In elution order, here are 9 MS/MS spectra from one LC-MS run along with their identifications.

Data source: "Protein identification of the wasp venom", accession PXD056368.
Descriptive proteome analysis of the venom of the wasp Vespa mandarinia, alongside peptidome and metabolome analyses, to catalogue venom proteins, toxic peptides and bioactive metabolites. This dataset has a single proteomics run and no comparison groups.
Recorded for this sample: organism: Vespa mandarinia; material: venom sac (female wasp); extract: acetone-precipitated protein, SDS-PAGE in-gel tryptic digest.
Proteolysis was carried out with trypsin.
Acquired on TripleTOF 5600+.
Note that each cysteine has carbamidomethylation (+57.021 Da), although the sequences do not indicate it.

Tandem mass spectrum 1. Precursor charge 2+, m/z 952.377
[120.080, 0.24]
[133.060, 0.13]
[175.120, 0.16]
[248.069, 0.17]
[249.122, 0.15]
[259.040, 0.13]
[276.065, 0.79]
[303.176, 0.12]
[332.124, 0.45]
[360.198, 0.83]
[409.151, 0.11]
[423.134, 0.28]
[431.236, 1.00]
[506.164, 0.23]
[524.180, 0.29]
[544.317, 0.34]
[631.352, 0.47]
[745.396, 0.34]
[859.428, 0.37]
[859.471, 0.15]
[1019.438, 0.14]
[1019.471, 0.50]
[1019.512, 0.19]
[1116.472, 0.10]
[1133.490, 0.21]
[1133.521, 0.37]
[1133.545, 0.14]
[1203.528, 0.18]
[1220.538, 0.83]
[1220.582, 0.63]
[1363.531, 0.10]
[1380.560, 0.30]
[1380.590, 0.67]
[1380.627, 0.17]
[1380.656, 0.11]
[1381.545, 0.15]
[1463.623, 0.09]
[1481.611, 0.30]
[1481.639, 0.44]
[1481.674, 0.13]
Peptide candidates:
1. DCFTCSNCNNSLAGQR	99%
Interpreted peaks:
[120.080, 0.24] "F immonium"
[133.060, 0.13] "unknown"
[175.120, 0.16] "y1"
[248.069, 0.17] "a2"
[249.122, 0.15] "internal FT"
[259.040, 0.13] "unknown"
[276.065, 0.79] "b2"
[303.176, 0.12] "y2"
[332.124, 0.45] "unknown"
[360.198, 0.83] "y3"
[409.151, 0.11] "internal CFT"
[423.134, 0.28] "b3"
[431.236, 1.00] "y4"
[506.164, 0.23] "b4-H2O"
[524.180, 0.29] "b4"
[544.317, 0.34] "y5"
[631.352, 0.47] "y6"
[745.396, 0.34] "y7"
[859.428, 0.37] "y8"
[859.471, 0.15] "unknown"
[1019.438, 0.14] "unknown"
[1019.471, 0.50] "y9"
[1019.512, 0.19] "unknown"
[1116.472, 0.10] "y10-NH3"
[1133.490, 0.21] "unknown"
[1133.521, 0.37] "y10"
[1133.545, 0.14] "unknown"
[1203.528, 0.18] "y11-NH3"
[1220.538, 0.83] "y11"
[1220.582, 0.63] "unknown"
[1363.531, 0.10] "y12-NH3"
[1380.560, 0.30] "y12"
[1380.590, 0.67] "unknown"
[1380.627, 0.17] "unknown"
[1380.656, 0.11] "unknown"
[1381.545, 0.15] "unknown"
[1463.623, 0.09] "y13-H2O"
[1481.611, 0.30] "y13"
[1481.639, 0.44] "unknown"
[1481.674, 0.13] "unknown"

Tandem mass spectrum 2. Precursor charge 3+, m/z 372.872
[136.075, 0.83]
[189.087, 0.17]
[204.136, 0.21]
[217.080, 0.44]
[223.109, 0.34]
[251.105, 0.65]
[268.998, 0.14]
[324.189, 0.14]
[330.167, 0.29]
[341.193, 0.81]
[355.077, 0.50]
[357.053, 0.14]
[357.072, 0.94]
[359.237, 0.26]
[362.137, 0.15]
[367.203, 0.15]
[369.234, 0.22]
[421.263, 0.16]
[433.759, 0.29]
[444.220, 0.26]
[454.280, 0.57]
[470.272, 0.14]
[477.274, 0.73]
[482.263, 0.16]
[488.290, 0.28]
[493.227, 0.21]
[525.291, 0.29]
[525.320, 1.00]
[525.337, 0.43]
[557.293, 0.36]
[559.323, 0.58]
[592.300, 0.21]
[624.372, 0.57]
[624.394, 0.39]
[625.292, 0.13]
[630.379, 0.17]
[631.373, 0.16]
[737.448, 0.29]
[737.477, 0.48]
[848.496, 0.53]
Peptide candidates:
1. YSELVAIHGK	99%
Interpreted peaks:
[136.075, 0.83] "Y immonium"
[189.087, 0.17] "internal SE-CO"
[204.136, 0.21] "y2"
[217.080, 0.44] "internal SE"
[223.109, 0.34] "a2"
[251.105, 0.65] "b2"
[268.998, 0.14] "unknown"
[324.189, 0.14] "unknown"
[330.167, 0.29] "internal SEL"
[341.193, 0.81] "y3"
[355.077, 0.50] "unknown"
[357.053, 0.14] "unknown"
[357.072, 0.94] "unknown"
[359.237, 0.26] "unknown"
[362.137, 0.15] "b3-H2O"
[367.203, 0.15] "prec-NH3+++"
[369.234, 0.22] "y7++"
[421.263, 0.16] "unknown"
[433.759, 0.29] "y8++"
[444.220, 0.26] "unknown"
[454.280, 0.57] "y4"
[470.272, 0.14] "unknown"
[477.274, 0.73] "y9++"
[482.263, 0.16] "unknown"
[488.290, 0.28] "unknown"
[493.227, 0.21] "b4"
[525.291, 0.29] "unknown"
[525.320, 1.00] "y5"
[525.337, 0.43] "unknown"
[557.293, 0.36] "unknown"
[559.323, 0.58] "unknown"
[592.300, 0.21] "b5"
[624.372, 0.57] "y6"
[624.394, 0.39] "unknown"
[625.292, 0.13] "unknown"
[630.379, 0.17] "unknown"
[631.373, 0.16] "unknown"
[737.448, 0.29] "unknown"
[737.477, 0.48] "y7"
[848.496, 0.53] "y8-H2O"

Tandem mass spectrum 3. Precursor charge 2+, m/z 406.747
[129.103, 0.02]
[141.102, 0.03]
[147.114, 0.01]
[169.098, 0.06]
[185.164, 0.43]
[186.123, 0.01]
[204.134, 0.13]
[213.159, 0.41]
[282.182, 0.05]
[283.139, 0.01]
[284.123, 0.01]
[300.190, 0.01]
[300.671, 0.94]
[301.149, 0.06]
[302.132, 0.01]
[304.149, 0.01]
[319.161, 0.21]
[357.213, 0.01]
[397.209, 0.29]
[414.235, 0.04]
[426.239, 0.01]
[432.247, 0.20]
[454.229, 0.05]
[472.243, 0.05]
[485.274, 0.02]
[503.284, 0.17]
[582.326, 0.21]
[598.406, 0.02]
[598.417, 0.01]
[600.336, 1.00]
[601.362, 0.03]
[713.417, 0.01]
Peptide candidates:
1. VIPALDGK	99%
Interpreted peaks:
[129.103, 0.02] "y1-H2O"
[141.102, 0.03] "internal PA-CO"
[147.114, 0.01] "y1"
[169.098, 0.06] "internal PA"
[185.164, 0.43] "a2"
[186.123, 0.01] "y2-H2O"
[204.134, 0.13] "y2"
[213.159, 0.41] "b2"
[282.182, 0.05] "internal IPA"
[283.139, 0.01] "unknown"
[284.123, 0.01] "unknown"
[300.190, 0.01] "unknown"
[300.671, 0.94] "y6++"
[301.149, 0.06] "y3-H2O"
[302.132, 0.01] "y3-NH3"
[304.149, 0.01] "unknown"
[319.161, 0.21] "y3"
[357.213, 0.01] "y7++"
[397.209, 0.29] "internal PALD"
[414.235, 0.04] "y4-H2O"
[426.239, 0.01] "unknown"
[432.247, 0.20] "y4"
[454.229, 0.05] "internal PALDG"
[472.243, 0.05] "unknown"
[485.274, 0.02] "y5-H2O"
[503.284, 0.17] "y5"
[582.326, 0.21] "y6-H2O"
[598.406, 0.02] "unknown"
[598.417, 0.01] "unknown"
[600.336, 1.00] "y6"
[601.362, 0.03] "unknown"
[713.417, 0.01] "y7"

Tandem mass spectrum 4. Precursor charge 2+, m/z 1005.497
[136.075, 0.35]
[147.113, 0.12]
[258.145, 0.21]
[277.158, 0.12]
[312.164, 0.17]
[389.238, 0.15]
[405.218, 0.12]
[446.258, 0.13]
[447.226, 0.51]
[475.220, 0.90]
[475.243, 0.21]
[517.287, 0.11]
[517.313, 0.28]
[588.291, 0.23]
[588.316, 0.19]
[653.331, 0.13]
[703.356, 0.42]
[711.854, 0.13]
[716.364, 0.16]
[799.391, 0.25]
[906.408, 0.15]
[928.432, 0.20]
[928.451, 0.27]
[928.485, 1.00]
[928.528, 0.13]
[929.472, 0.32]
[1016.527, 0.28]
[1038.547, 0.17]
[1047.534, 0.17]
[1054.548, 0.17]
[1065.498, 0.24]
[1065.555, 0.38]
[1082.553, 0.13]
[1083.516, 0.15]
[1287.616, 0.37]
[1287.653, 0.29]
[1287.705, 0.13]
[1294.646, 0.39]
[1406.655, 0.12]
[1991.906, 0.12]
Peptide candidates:
1. (-17.03)-QSIYLQTQHPQGEAGLEK	90%
Interpreted peaks:
[136.075, 0.35] "Y immonium"
[147.113, 0.12] "y1"
[258.145, 0.21] "y2-H2O"
[277.158, 0.12] "unknown"
[312.164, 0.17] "unknown"
[389.238, 0.15] "y3"
[405.218, 0.12] "internal YLQ"
[446.258, 0.13] "y4"
[447.226, 0.51] "a4"
[475.220, 0.90] "b4"
[475.243, 0.21] "unknown"
[517.287, 0.11] "unknown"
[517.313, 0.28] "unknown"
[588.291, 0.23] "y11-H2O++"
[588.316, 0.19] "unknown"
[653.331, 0.13] "unknown"
[703.356, 0.42] "y7"
[711.854, 0.13] "y13++"
[716.364, 0.16] "b6"
[799.391, 0.25] "b7-H2O"
[906.408, 0.15] "unknown"
[928.432, 0.20] "b8-NH3"
[928.451, 0.27] "unknown"
[928.485, 1.00] "y9"
[928.528, 0.13] "unknown"
[929.472, 0.32] "unknown"
[1016.527, 0.28] "unknown"
[1038.547, 0.17] "unknown"
[1047.534, 0.17] "y10-H2O"
[1054.548, 0.17] "unknown"
[1065.498, 0.24] "b9-NH3"
[1065.555, 0.38] "unknown"
[1082.553, 0.13] "unknown"
[1083.516, 0.15] "unknown"
[1287.616, 0.37] "unknown"
[1287.653, 0.29] "unknown"
[1287.705, 0.13] "unknown"
[1294.646, 0.39] "y12"
[1406.655, 0.12] "unknown"
[1991.906, 0.12] "unknown"

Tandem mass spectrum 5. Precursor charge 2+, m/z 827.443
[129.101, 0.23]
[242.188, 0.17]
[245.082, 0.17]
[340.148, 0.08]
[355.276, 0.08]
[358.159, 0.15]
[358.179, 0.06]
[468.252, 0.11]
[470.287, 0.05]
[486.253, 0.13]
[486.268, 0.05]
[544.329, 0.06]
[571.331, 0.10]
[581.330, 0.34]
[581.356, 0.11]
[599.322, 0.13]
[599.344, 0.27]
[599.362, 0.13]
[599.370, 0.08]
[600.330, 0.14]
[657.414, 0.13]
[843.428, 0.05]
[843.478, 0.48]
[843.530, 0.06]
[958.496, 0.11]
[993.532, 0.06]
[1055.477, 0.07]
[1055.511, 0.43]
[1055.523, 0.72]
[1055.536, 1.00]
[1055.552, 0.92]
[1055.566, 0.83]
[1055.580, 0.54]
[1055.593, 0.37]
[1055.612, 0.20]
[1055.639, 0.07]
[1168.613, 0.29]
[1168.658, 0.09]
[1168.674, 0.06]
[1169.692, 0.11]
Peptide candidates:
1. EDLKIPDGELGAQLR	99%
Interpreted peaks:
[129.101, 0.23] "unknown"
[242.188, 0.17] "unknown"
[245.082, 0.17] "b2"
[340.148, 0.08] "b3-H2O"
[355.276, 0.08] "unknown"
[358.159, 0.15] "b3"
[358.179, 0.06] "unknown"
[468.252, 0.11] "b4-H2O"
[470.287, 0.05] "unknown"
[486.253, 0.13] "b4"
[486.268, 0.05] "unknown"
[544.329, 0.06] "y5"
[571.331, 0.10] "unknown"
[581.330, 0.34] "b5-H2O"
[581.356, 0.11] "unknown"
[599.322, 0.13] "unknown"
[599.344, 0.27] "b5"
[599.362, 0.13] "unknown"
[599.370, 0.08] "unknown"
[600.330, 0.14] "unknown"
[657.414, 0.13] "y6"
[843.428, 0.05] "unknown"
[843.478, 0.48] "y8"
[843.530, 0.06] "unknown"
[958.496, 0.11] "y9"
[993.532, 0.06] "unknown"
[1055.477, 0.07] "unknown"
[1055.511, 0.43] "unknown"
[1055.523, 0.72] "unknown"
[1055.536, 1.00] "unknown"
[1055.552, 0.92] "y10"
[1055.566, 0.83] "unknown"
[1055.580, 0.54] "unknown"
[1055.593, 0.37] "unknown"
[1055.612, 0.20] "unknown"
[1055.639, 0.07] "unknown"
[1168.613, 0.29] "y11"
[1168.658, 0.09] "unknown"
[1168.674, 0.06] "unknown"
[1169.692, 0.11] "unknown"

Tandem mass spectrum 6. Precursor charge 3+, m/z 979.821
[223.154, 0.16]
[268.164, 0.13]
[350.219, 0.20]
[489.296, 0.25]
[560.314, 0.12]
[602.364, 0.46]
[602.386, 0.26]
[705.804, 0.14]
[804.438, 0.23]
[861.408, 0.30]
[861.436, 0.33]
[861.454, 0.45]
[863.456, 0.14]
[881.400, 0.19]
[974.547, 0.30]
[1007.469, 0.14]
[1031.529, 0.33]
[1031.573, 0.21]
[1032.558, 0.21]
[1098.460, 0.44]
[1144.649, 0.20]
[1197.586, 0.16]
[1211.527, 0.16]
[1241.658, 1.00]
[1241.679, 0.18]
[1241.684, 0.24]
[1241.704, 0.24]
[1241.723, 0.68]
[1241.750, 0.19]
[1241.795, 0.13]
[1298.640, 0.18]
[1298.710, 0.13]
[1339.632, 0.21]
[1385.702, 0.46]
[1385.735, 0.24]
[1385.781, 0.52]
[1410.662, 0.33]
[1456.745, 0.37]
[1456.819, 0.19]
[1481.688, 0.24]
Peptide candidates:
1. HIVGGSSGGEGCIQAAAGSPLGIGSDIGGSIR	90%
Interpreted peaks:
[223.154, 0.16] "a2"
[268.164, 0.13] "internal PLG"
[350.219, 0.20] "b3"
[489.296, 0.25] "unknown"
[560.314, 0.12] "unknown"
[602.364, 0.46] "y6"
[602.386, 0.26] "unknown"
[705.804, 0.14] "unknown"
[804.438, 0.23] "unknown"
[861.408, 0.30] "unknown"
[861.436, 0.33] "y9"
[861.454, 0.45] "unknown"
[863.456, 0.14] "unknown"
[881.400, 0.19] "b10"
[974.547, 0.30] "unknown"
[1007.469, 0.14] "unknown"
[1031.529, 0.33] "y11"
[1031.573, 0.21] "unknown"
[1032.558, 0.21] "unknown"
[1098.460, 0.44] "b12"
[1144.649, 0.20] "y12"
[1197.586, 0.16] "unknown"
[1211.527, 0.16] "b13"
[1241.658, 1.00] "unknown"
[1241.679, 0.18] "unknown"
[1241.684, 0.24] "y13"
[1241.704, 0.24] "unknown"
[1241.723, 0.68] "unknown"
[1241.750, 0.19] "unknown"
[1241.795, 0.13] "unknown"
[1298.640, 0.18] "unknown"
[1298.710, 0.13] "unknown"
[1339.632, 0.21] "b14"
[1385.702, 0.46] "unknown"
[1385.735, 0.24] "y15"
[1385.781, 0.52] "unknown"
[1410.662, 0.33] "b15"
[1456.745, 0.37] "unknown"
[1456.819, 0.19] "unknown"
[1481.688, 0.24] "b16"

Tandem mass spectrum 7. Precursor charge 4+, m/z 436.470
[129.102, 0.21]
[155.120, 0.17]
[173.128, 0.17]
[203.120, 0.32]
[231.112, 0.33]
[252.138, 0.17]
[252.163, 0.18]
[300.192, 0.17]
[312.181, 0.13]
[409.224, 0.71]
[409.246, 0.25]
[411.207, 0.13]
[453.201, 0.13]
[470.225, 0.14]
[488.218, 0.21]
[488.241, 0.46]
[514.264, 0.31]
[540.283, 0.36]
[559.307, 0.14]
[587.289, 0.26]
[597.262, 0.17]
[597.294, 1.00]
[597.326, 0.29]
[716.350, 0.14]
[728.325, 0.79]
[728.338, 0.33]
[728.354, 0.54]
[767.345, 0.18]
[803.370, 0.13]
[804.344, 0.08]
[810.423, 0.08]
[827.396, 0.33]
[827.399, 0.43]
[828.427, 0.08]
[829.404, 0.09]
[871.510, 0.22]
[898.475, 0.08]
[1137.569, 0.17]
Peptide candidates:
1. STELGVESIVMGMPHR	99%
Interpreted peaks:
[129.102, 0.21] "unknown"
[155.120, 0.17] "unknown"
[173.128, 0.17] "unknown"
[203.120, 0.32] "unknown"
[231.112, 0.33] "unknown"
[252.138, 0.17] "unknown"
[252.163, 0.18] "unknown"
[300.192, 0.17] "internal SIV"
[312.181, 0.13] "y2"
[409.224, 0.71] "y3"
[409.246, 0.25] "unknown"
[411.207, 0.13] "unknown"
[453.201, 0.13] "unknown"
[470.225, 0.14] "b5-H2O"
[488.218, 0.21] "unknown"
[488.241, 0.46] "b5"
[514.264, 0.31] "y9++"
[540.283, 0.36] "unknown"
[559.307, 0.14] "unknown"
[587.289, 0.26] "unknown"
[597.262, 0.17] "unknown"
[597.294, 1.00] "y5"
[597.326, 0.29] "unknown"
[716.350, 0.14] "b7"
[728.325, 0.79] "unknown"
[728.338, 0.33] "y6"
[728.354, 0.54] "unknown"
[767.345, 0.18] "unknown"
[803.370, 0.13] "b8"
[804.344, 0.08] "unknown"
[810.423, 0.08] "unknown"
[827.396, 0.33] "unknown"
[827.399, 0.43] "y7"
[828.427, 0.08] "y15++"
[829.404, 0.09] "unknown"
[871.510, 0.22] "unknown"
[898.475, 0.08] "unknown"
[1137.569, 0.17] "unknown"

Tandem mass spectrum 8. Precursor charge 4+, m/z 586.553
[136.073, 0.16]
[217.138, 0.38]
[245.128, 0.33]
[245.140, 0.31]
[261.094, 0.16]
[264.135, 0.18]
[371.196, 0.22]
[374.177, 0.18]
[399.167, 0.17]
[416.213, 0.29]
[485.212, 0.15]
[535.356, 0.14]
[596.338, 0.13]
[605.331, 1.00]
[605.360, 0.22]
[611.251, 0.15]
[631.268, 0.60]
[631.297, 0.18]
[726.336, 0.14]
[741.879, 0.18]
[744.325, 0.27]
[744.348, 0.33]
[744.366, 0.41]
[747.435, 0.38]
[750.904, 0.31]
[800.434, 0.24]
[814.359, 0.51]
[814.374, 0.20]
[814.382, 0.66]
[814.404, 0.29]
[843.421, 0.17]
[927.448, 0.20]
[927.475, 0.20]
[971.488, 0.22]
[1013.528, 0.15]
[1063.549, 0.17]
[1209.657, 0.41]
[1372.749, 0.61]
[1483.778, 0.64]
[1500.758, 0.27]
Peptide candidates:
1. MELQELVQYPVEHPDKFLK	99%
Interpreted peaks:
[136.073, 0.16] "Y immonium"
[217.138, 0.38] "unknown"
[245.128, 0.33] "unknown"
[245.140, 0.31] "unknown"
[261.094, 0.16] "b2"
[264.135, 0.18] "unknown"
[371.196, 0.22] "unknown"
[374.177, 0.18] "b3"
[399.167, 0.17] "unknown"
[416.213, 0.29] "unknown"
[485.212, 0.15] "b4-NH3"
[535.356, 0.14] "y4"
[596.338, 0.13] "y10-H2O++"
[605.331, 1.00] "y10++"
[605.360, 0.22] "unknown"
[611.251, 0.15] "unknown"
[631.268, 0.60] "b5"
[631.297, 0.18] "unknown"
[726.336, 0.14] "b6-H2O"
[741.879, 0.18] "y12-H2O++"
[744.325, 0.27] "unknown"
[744.348, 0.33] "unknown"
[744.366, 0.41] "b6"
[747.435, 0.38] "y6"
[750.904, 0.31] "y12++"
[800.434, 0.24] "y13++"
[814.359, 0.51] "unknown"
[814.374, 0.20] "unknown"
[814.382, 0.66] "unknown"
[814.404, 0.29] "unknown"
[843.421, 0.17] "b7"
[927.448, 0.20] "unknown"
[927.475, 0.20] "unknown"
[971.488, 0.22] "b8"
[1013.528, 0.15] "y8"
[1063.549, 0.17] "unknown"
[1209.657, 0.41] "y10"
[1372.749, 0.61] "y11"
[1483.778, 0.64] "y12-NH3"
[1500.758, 0.27] "y12"

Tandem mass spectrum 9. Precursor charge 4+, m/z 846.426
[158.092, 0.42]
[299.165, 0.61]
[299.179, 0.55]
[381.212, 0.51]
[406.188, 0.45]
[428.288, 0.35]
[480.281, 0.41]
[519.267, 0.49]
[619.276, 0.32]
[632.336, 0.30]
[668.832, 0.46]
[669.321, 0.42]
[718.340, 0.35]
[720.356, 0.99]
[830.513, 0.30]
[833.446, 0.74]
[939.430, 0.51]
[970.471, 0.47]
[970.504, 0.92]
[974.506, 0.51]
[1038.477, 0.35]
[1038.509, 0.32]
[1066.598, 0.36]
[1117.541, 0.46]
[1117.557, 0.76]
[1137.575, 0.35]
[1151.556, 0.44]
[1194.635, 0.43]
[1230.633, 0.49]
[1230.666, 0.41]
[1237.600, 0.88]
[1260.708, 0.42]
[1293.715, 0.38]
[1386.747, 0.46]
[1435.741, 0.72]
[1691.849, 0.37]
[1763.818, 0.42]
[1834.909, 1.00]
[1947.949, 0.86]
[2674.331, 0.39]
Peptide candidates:
1. NALSGHKPESTDVVIADFDGVLFHISNLSGDK	90%
Interpreted peaks:
[158.092, 0.42] "a2"
[299.165, 0.61] "unknown"
[299.179, 0.55] "b3"
[381.212, 0.51] "unknown"
[406.188, 0.45] "y4"
[428.288, 0.35] "unknown"
[480.281, 0.41] "unknown"
[519.267, 0.49] "unknown"
[619.276, 0.32] "unknown"
[632.336, 0.30] "unknown"
[668.832, 0.46] "b13++"
[669.321, 0.42] "unknown"
[718.340, 0.35] "unknown"
[720.356, 0.99] "y7"
[830.513, 0.30] "unknown"
[833.446, 0.74] "y8"
[939.430, 0.51] "unknown"
[970.471, 0.47] "unknown"
[970.504, 0.92] "y9"
[974.506, 0.51] "y18++"
[1038.477, 0.35] "unknown"
[1038.509, 0.32] "unknown"
[1066.598, 0.36] "unknown"
[1117.541, 0.46] "unknown"
[1117.557, 0.76] "y10"
[1137.575, 0.35] "unknown"
[1151.556, 0.44] "unknown"
[1194.635, 0.43] "unknown"
[1230.633, 0.49] "y11"
[1230.666, 0.41] "unknown"
[1237.600, 0.88] "b12"
[1260.708, 0.42] "unknown"
[1293.715, 0.38] "unknown"
[1386.747, 0.46] "y13"
[1435.741, 0.72] "b14"
[1691.849, 0.37] "prec++"
[1763.818, 0.42] "unknown"
[1834.909, 1.00] "y17"
[1947.949, 0.86] "y18"
[2674.331, 0.39] "unknown"